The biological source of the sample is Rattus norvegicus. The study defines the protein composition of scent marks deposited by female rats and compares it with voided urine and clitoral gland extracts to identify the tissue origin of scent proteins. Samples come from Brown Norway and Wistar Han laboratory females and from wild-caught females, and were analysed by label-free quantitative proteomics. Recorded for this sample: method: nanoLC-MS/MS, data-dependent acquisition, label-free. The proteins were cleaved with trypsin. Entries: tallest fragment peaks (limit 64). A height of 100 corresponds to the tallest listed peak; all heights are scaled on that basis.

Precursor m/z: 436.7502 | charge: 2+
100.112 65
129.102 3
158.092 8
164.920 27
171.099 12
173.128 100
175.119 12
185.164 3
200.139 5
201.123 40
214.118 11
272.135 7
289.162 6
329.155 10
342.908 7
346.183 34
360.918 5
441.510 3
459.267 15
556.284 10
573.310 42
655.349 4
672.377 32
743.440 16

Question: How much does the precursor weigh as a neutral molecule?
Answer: The neutral mass is 871.486 Da, from (m/z − 1.00728) × 2.

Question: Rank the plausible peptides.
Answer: SLVNLGGGR
Confidence in the match: 0.99

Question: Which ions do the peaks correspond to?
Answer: y1-NH3 at 158.092, a2 at 173.128, y1 at 175.119, b2 at 201.123, internal VN at 214.118, y3-NH3 at 272.135, y3 at 289.162, y4-NH3 at 329.155, y4 at 346.183, y5 at 459.267, y6-NH3 at 556.284, y6 at 573.310, y7-NH3 at 655.349, y7 at 672.377